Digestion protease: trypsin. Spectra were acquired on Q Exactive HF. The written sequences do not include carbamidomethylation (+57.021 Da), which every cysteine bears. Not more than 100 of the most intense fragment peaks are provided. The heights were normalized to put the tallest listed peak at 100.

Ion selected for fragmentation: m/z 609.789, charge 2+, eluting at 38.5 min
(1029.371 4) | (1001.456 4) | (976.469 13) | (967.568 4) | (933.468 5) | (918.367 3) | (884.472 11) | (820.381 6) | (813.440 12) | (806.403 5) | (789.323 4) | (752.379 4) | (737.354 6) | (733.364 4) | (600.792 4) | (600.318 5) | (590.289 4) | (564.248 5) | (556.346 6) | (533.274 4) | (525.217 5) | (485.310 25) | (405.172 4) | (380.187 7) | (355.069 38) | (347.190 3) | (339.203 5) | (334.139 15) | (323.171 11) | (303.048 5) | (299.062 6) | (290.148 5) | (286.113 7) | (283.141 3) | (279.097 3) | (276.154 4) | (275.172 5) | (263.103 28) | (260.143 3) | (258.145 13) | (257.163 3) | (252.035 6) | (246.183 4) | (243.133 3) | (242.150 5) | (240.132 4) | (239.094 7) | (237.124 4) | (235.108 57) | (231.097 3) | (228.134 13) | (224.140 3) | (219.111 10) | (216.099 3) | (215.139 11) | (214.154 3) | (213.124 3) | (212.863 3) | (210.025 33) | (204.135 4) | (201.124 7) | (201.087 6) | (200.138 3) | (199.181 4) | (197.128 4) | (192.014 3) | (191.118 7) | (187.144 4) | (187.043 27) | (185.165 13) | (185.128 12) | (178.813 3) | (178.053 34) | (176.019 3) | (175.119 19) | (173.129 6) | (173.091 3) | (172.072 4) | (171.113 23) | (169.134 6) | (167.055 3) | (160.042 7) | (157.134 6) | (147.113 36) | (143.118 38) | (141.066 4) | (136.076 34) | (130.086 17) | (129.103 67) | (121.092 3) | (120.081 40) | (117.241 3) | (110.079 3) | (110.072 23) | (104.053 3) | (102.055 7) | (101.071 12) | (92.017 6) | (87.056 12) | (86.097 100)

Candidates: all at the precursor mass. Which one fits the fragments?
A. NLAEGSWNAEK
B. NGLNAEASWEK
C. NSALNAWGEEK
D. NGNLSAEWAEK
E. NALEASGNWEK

NGNLSAEWAEK, choice D. How many b and y ions match? 4 for A, 4 for B, 2 for C, 9 for D and 2 for E.

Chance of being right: 0.99
Fragment assignments: 147.11 y1; 276.15 y2; 347.19 y3; 533.27 y4; 733.36 y6; 820.38 y7; 933.47 y8; 172.07 b2; 286.11 b3; 129.10 y1-H2O; 130.09 y1-NH3; 258.15 y2-H2O; 87.06 a1; 600.79 prec-H2O++; 86.10 imm(L/I); 102.06 imm(E)